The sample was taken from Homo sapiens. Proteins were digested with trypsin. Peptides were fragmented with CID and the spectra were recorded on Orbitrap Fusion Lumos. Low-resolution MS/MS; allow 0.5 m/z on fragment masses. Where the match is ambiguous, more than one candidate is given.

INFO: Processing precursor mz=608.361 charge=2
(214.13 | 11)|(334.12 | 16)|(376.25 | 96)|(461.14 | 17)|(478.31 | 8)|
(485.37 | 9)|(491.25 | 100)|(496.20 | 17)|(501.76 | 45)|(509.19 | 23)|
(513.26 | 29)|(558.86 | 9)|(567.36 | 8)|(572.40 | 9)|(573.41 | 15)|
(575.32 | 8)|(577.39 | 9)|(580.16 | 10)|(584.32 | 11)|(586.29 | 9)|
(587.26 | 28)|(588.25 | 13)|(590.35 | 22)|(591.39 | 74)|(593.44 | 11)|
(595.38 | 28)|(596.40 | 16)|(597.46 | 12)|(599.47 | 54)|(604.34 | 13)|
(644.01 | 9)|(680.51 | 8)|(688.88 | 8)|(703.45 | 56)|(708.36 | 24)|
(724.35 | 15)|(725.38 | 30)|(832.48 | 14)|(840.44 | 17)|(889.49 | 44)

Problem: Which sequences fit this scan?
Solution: VNIGEVLDK(+229.16) (secure, 99%)

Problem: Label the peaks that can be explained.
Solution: 376.25: y1 | 491.25: y2 | 604.34: y3 | 703.45: y4 | 832.48: y5 | 889.49: y6 | 501.76: y7²⁺ | 558.86: y8²⁺ | 214.13: b2 | 513.26: b5 | 725.38: b7 | 840.44: b8 | 496.20: b5-NH3 | 595.38: b6-NH3 | 708.36: b7-NH3 | 584.32: a6 | 599.47: precursor-H2O²⁺

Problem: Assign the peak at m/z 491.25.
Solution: Identity of m/z 491.25: y2 - the last 2 residues (DK), charge 1+.